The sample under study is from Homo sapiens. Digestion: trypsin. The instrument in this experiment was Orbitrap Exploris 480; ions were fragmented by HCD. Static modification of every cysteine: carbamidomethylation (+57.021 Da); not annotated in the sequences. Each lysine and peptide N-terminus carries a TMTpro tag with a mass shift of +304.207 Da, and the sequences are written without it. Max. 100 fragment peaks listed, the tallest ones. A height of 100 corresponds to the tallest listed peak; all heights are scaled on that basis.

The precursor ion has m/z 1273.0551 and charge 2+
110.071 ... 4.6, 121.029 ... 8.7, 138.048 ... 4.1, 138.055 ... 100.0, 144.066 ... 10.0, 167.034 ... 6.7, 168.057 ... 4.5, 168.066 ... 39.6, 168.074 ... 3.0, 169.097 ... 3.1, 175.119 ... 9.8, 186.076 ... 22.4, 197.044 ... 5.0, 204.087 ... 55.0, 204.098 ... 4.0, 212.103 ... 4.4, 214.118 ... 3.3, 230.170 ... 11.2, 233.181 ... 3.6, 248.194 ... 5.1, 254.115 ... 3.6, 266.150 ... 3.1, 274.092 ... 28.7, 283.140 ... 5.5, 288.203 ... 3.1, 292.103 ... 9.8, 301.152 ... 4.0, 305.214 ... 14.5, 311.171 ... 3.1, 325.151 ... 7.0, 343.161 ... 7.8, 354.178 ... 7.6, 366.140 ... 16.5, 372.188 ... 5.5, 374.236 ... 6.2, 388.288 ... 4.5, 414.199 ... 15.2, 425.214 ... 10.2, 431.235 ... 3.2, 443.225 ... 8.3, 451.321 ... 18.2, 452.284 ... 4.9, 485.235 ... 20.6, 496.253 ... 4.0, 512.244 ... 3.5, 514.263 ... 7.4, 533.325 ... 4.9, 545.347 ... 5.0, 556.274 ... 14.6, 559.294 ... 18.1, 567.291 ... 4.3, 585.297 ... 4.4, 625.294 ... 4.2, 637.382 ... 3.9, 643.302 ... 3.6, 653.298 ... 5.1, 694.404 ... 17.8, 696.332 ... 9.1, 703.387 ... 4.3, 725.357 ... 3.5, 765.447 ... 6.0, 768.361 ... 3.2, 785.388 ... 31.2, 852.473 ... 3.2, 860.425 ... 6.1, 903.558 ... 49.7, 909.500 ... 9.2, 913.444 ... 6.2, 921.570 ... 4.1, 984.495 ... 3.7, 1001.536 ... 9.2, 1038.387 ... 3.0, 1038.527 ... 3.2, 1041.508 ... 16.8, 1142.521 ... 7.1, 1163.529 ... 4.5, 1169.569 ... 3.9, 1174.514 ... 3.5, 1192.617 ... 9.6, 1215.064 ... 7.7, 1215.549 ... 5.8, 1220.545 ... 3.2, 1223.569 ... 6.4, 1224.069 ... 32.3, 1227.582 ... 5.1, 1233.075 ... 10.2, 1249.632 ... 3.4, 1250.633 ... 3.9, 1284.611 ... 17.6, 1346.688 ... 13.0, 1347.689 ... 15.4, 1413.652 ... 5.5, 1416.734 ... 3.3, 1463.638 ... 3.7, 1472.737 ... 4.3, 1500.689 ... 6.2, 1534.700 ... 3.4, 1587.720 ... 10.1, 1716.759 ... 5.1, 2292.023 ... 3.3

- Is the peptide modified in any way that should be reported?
  Yes; phosphorylation on S1.

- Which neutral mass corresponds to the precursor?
  Neutral mass = 2 × (m/z − 1.00728) = 2544.096 Da.

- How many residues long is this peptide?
  The peptide has 21 residues.

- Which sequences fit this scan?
  S(ph)GNWESSEGWGAQPEGAGAQR (very strong)

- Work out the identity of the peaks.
  - 175.12: y1
- 431.24: y4
- 559.29: y6
- 785.39: y8
- 913.44: y9
- 984.50: y10
- 1041.51: y11
- 1227.58: y12
- 1284.61: y13
- 1413.65: y14
- 1500.69: y15
- 1587.72: y16
- 1716.76: y17
- 768.36: y8-NH3
- 512.24: y11-H2O^2
- 860.43: b5-H3PO4
- 1163.53: b8-H3PO4
- 1220.55: b9-H3PO4
- 1463.64: b11-H3PO4
- 1534.70: b12-H3PO4
- 1224.07: precursor-H3PO4^2
- 354.18: internal GAQP
- 305.21: tag ion

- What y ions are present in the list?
  y1, y4, y6, y8, y9, y10, y11, y12, y13, y14, y15, y16 and y17.

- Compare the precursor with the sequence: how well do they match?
  We calculate m/z 1273.0569, so the error is -1.4 ppm.

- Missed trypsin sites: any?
  None present.

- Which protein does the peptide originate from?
  Sorting nexin-9 (SNX9, Q9Y5X1), residues 116 to 136.